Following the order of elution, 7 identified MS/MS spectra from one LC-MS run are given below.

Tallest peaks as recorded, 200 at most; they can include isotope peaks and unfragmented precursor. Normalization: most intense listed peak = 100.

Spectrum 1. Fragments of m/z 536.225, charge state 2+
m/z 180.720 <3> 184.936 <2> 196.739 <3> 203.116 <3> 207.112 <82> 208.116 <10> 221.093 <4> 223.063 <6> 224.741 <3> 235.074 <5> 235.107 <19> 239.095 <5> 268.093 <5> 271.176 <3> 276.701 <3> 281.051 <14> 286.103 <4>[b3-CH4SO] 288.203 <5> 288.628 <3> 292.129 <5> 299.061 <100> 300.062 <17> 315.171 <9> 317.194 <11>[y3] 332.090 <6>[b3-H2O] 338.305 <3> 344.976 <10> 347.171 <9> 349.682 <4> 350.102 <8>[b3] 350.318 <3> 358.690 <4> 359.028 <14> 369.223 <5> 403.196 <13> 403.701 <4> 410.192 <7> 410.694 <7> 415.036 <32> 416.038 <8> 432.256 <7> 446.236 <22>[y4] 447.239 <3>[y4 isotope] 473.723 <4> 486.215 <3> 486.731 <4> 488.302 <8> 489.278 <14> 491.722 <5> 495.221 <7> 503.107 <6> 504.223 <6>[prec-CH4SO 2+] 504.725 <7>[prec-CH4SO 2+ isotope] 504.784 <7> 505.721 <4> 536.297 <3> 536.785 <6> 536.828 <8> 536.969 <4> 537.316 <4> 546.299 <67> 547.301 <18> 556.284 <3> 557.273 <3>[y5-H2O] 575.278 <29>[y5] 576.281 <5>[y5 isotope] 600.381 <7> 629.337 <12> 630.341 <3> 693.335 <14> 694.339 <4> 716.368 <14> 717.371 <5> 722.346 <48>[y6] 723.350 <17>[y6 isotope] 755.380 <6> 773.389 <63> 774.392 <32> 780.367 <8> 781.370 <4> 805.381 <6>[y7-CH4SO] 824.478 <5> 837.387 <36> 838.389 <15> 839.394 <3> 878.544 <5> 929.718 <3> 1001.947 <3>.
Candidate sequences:
  DSM(+15.99)FEEAAR [0.90]

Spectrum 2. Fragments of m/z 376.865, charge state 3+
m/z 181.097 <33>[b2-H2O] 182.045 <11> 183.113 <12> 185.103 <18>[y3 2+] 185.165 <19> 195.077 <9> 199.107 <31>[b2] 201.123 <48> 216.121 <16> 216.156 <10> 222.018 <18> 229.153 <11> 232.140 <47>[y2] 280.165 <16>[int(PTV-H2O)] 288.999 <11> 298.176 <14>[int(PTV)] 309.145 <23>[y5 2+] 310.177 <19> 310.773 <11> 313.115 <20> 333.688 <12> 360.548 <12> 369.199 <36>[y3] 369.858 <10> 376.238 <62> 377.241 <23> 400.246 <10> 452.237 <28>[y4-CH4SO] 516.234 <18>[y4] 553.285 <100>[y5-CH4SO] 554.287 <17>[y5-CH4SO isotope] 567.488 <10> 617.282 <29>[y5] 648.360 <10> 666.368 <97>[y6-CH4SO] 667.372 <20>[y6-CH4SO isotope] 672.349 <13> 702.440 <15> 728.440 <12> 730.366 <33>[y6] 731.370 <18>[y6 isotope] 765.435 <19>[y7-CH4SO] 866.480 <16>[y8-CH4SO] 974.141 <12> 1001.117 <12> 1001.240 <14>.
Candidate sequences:
  TPTVLTM(+15.99)HGR [0.95]

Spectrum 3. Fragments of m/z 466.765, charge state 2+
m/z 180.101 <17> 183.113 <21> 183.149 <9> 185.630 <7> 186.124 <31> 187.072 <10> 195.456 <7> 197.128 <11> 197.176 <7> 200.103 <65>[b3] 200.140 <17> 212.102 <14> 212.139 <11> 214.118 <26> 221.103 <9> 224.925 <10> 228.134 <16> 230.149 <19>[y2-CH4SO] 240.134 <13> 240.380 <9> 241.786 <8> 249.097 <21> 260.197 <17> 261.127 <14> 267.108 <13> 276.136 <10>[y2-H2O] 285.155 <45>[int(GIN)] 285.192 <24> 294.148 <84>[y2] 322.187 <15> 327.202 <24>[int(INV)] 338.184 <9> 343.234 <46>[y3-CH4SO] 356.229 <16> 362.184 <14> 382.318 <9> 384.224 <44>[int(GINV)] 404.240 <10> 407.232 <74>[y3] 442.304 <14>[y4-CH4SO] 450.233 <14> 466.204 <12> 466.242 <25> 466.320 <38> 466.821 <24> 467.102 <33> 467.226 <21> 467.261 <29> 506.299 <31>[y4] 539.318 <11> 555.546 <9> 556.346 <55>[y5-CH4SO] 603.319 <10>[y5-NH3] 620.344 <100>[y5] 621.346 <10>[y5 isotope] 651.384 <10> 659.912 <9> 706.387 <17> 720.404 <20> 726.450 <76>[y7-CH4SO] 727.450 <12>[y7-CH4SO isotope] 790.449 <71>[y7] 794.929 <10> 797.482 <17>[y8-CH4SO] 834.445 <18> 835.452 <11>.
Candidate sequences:
  AAGINVLM(+15.99)K [0.99]

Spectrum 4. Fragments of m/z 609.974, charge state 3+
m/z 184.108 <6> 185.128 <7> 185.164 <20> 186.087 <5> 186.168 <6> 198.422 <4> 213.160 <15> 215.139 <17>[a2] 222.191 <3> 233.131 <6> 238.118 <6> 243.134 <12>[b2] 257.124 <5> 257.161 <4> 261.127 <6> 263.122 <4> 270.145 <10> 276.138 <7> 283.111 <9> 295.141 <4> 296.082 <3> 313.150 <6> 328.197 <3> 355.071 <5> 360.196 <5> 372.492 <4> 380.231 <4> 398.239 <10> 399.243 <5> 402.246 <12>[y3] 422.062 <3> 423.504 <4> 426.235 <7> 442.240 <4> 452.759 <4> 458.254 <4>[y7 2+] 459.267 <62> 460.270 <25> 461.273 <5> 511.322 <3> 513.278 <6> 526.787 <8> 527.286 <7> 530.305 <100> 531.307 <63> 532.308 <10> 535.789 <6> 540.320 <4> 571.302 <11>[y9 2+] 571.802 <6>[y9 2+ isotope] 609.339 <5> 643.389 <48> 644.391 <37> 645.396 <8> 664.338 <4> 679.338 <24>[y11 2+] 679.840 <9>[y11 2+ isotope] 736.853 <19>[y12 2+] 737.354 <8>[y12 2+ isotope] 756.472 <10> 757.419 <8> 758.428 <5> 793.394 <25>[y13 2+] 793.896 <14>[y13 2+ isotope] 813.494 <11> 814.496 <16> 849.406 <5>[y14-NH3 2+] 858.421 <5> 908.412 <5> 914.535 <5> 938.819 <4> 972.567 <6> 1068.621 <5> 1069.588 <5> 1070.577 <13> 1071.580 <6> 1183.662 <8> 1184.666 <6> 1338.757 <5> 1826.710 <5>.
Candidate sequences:
  LEIDSEPEELDRINR [0.90]
Probable co-eluting peptide: VLM(+15.99)KPATPGTGLIAGGAVR (3+, m/z 609.02): b2 213.160, b3 360.196, y5 459.267, y6 530.305, y7 643.389, y8 756.472, y9 813.494, y12 1068.621

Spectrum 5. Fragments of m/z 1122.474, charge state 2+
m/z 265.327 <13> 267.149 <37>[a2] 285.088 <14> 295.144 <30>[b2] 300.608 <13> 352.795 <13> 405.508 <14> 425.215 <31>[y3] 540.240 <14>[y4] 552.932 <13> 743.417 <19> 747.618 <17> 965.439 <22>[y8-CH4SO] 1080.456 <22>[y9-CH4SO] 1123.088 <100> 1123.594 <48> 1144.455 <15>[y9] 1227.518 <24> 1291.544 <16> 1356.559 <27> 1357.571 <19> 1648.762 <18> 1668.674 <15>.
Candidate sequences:
  FFEETGLEFDDNM(+15.99)IDSYR [0.90]

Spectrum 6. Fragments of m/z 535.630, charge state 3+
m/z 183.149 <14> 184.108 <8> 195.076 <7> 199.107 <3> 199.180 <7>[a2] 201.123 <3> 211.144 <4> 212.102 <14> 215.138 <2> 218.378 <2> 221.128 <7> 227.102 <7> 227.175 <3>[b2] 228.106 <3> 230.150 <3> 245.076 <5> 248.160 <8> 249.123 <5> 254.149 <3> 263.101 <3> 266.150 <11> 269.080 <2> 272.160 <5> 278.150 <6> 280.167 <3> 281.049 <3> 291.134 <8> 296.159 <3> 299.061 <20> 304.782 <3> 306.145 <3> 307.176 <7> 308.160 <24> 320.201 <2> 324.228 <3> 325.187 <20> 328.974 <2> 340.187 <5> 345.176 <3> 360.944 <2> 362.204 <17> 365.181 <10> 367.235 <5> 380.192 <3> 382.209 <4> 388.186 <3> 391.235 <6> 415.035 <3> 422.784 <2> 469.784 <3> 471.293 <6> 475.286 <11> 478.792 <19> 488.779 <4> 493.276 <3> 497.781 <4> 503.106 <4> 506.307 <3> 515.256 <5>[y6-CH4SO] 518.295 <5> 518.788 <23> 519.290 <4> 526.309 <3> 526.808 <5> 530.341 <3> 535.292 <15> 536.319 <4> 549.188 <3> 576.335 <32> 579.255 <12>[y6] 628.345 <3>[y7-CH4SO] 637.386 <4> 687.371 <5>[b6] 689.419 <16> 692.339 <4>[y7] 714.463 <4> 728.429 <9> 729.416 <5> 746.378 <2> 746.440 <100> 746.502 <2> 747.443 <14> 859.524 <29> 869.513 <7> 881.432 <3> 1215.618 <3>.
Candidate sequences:
  LLAYPEIIIGGNM(+15.99)GK [0.90]

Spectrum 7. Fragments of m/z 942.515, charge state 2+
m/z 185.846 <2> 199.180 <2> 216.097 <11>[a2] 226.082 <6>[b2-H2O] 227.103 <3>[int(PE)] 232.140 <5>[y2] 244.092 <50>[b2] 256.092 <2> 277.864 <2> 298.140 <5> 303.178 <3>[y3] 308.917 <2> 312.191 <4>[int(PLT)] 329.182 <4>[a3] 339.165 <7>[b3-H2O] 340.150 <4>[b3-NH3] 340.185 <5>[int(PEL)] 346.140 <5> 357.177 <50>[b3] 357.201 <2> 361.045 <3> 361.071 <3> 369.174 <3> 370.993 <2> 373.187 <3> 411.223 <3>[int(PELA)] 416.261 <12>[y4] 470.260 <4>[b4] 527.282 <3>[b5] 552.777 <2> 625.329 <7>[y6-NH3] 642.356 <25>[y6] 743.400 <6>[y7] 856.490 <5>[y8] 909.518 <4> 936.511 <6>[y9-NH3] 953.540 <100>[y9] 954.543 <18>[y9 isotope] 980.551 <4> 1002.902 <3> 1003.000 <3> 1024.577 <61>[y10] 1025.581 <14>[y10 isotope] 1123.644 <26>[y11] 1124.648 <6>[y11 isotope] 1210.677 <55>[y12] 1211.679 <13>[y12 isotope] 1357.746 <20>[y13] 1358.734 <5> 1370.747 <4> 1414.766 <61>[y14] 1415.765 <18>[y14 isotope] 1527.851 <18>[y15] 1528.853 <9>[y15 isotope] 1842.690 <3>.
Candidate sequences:
  NELLGFSVAPLTPELAGR [0.99]

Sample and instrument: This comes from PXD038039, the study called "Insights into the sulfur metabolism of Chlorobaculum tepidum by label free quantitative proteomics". Sample from Chlorobaculum tepidum TLS. Recorded for this sample: material: whole cell lysate; time: 40 hours post incubation. Proteins were subjected to digestion with trypsin. Fragmentation: HCD.